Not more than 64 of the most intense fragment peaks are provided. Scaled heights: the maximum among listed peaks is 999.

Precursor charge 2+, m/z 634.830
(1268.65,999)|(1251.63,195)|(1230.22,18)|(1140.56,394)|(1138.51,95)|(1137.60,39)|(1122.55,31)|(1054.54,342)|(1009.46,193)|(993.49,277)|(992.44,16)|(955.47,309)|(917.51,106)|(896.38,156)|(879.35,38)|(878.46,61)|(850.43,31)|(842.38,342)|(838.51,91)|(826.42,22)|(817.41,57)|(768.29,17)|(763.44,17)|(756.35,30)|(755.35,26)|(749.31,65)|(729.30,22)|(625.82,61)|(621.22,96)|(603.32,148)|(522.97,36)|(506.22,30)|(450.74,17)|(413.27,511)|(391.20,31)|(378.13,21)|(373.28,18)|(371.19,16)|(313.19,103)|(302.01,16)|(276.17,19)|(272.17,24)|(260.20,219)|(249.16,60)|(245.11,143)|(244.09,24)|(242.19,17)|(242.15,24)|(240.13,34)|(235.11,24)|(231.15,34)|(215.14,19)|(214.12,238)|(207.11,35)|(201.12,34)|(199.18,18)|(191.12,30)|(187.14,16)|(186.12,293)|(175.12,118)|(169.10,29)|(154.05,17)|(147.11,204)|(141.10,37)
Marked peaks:
147.11: y1 +K
260.20: y2 +L
373.28: y3 +I
763.44: y6 +ENF
878.46: y7 +D
993.49: y8 +D
1140.56: y9 +F
276.17: b2 +KF
391.20: b3 +D
506.22: b4 +D
749.31: b6 +EN
896.38: b7 +F
1009.46: b8 +I
1122.55: b9 +L
242.19: y2-H2O
879.35: b7-NH3
992.44: b8-NH3
625.82: parent-H2O(2+)
1268.65: parent
378.13: int(FDD)
Peptide matches:
* KFDDENFILK (confidence 99%)
Modifications: none
Chemical formula: C59H89N13O18
Protein: Peptidyl-prolyl cis-trans isomerase E (Ppie, Q9QZH3)
Location: 218-227
Organism: Mus musculus
Residues whose order the peaks leave open: E5-N6

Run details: Sample: Mus musculus. Recorded for this sample: material: RNA pull-down eluate from differentiated neuronal cell lysate; extract: desthiobiotinylated RNA affinity purification. enzyme=trypsin. Mass spectrometer: Q Exactive HF. Where isotope peaks gave a fragment's charge, it was converted to its singly charged m/z.